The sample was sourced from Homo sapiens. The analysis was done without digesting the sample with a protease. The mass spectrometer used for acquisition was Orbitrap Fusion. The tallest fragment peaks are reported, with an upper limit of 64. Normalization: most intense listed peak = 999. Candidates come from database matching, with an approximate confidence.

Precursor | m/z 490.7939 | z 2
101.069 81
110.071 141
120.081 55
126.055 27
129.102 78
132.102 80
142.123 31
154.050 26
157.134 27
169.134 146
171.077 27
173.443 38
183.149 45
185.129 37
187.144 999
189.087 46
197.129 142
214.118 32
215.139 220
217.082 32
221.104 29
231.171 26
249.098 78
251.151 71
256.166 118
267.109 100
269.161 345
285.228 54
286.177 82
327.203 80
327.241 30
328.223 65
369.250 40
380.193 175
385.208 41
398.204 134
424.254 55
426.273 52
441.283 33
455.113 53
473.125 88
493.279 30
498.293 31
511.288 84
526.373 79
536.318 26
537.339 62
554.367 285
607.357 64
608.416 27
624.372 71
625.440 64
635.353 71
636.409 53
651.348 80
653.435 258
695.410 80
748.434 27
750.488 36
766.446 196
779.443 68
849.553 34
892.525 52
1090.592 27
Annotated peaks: 110.071 Imm-H, 132.102 y1+, 157.134 int. LA-CO, 185.129 int. LA, 187.144 a2+, 197.129 b2-H2O+, 215.139 b2+, 249.098 int. EH-H2O, 251.151 y2-H2O+, 256.166 int. LAA, 267.109 int. EH, 269.161 y2+, 286.177 b3+, 369.250 int. LAAI, 380.193 y3-H2O+, 398.204 y3+, 493.279 y4-H2O+, 511.288 y4+, 624.372 y5+, 695.410 y6+, 748.434 y7-H2O+, 766.446 y7+
Ranking:
#1 TLAAIIEHL, 99%
Mods: none | Elemental formula: C45H77N11O13 | Theoretical neutral mass: 979.5702 Da | Bonds covered: 7 of 8 | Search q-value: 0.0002 | Protein match: Arf-GAP with Rho-GAP domain, ANK repeat and PH domain-containing protein 2 (ARAP2, Q8WZ64) | Residues: 1239-1247 | Organism: Homo sapiens | Residues the ladder does not order: T1-L2
Likely co-fragmented peptide: KVVNIVPVI/2 at m/z 490.83, with 231.171 y2+, 327.241 b3+, 328.223 y3+, 441.283 b4+, 554.367 b5+, 653.435 b6+, 750.488 b7+, 849.553 b8+